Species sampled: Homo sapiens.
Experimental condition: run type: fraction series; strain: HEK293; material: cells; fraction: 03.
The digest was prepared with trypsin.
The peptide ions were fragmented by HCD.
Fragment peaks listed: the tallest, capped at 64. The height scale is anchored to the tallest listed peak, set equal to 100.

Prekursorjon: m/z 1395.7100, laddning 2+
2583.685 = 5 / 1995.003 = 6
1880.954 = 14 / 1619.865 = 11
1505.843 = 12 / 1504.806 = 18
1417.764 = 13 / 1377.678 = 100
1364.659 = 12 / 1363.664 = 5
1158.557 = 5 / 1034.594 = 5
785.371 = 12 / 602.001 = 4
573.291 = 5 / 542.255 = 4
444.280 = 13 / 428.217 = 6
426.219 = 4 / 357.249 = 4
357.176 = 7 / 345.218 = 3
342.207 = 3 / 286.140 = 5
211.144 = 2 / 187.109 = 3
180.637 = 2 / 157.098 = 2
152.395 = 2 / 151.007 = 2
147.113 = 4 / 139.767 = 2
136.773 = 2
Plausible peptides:
#1 [Carbamyl]-LEAAGGPSALNFDSPSSLFESLISPIK - 90%
Molecular formula: C125H196N30O42 | Calculated mass: 2789.4123 Da | Mass error: -2.5 ppm | Matched intensity: 29% | Cleavages seen: 11 of 26 | Protein: Ribosomal oxygenase 2 (RIOX2, Q8IUF8) | Measured neutral mass: 2789.405 Da | Residues the ladder does not order: P7-L10, N11-F12, S14-I23, P25-I26
Explained peaks:
147.11,y1
157.10,b1
286.14,b2
357.18,b3
357.25,y3
428.22,b4
444.28,y4
542.26,b6
1504.81,y14
1619.87,y15
1880.95,y17